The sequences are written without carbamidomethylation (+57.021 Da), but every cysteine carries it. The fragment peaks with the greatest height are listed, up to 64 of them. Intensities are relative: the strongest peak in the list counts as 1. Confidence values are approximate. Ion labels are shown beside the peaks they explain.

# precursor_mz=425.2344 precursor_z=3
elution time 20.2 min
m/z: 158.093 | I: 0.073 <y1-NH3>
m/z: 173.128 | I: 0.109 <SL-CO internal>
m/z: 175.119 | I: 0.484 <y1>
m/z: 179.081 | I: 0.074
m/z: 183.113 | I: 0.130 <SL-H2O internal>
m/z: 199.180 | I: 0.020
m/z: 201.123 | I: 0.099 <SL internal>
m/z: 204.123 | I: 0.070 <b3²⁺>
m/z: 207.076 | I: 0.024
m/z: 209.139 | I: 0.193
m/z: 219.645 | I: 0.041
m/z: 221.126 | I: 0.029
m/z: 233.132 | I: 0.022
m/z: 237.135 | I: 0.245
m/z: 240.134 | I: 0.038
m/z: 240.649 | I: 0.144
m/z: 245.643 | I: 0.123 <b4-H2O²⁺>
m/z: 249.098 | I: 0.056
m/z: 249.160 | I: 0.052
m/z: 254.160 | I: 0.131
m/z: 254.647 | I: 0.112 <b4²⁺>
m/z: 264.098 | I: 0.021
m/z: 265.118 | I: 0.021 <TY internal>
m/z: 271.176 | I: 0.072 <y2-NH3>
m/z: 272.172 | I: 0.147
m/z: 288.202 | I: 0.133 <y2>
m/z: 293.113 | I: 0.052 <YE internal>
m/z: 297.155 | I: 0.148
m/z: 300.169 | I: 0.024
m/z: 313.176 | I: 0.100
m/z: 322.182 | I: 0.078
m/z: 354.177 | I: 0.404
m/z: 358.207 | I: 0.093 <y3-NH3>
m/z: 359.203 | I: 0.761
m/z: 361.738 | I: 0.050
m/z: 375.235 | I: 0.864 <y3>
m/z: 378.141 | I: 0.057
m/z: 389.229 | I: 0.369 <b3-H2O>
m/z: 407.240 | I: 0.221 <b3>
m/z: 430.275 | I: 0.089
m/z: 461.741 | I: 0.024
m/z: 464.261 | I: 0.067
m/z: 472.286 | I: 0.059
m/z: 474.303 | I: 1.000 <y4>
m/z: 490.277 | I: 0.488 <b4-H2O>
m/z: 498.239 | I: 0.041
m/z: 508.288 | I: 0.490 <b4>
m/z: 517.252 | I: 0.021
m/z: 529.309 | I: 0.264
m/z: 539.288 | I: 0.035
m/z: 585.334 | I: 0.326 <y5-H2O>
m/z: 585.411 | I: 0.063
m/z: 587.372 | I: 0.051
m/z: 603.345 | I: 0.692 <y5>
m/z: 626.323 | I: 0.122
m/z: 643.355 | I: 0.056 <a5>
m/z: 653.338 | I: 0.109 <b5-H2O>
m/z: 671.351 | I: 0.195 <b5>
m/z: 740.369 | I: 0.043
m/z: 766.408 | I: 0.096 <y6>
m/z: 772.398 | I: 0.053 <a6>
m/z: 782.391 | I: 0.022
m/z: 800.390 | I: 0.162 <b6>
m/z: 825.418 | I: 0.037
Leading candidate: [Acetyl]-HVKTYEVSLR
Posterior probability: 95%
Not ruled out: HVK[Acetyl]TYEVSLR 5%
The site of the modification is ambiguous.
Mods: acetylation on the N-terminus | Elemental formula: C57H92N16O17 | Theoretical neutral mass: 1272.6826 Da | Explained intensity: 64% | Bonds covered: 7 of 9 | Protein match: DNA damage-binding protein 1 (DDB1, Q16531) | Measured neutral mass: 1272.681 Da

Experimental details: Sample source (organism): Homo sapiens. Protein amino groups acetylated, ubiquitin removed by USP2 catalytic core, freed lysine amines chemically tagged; ubiquitinated peptides isolated by COFRADIC fractionation; LC-MS/MS on Q Exactive. The sample: run type: fraction series; strain: Jurkat; material: cell lysate; extract: ubiquitinated peptides (COFRADIC enrichment); method: Q Exactive. Enzyme used for proteolysis: trypsin. Note that fragmentation was by HCD.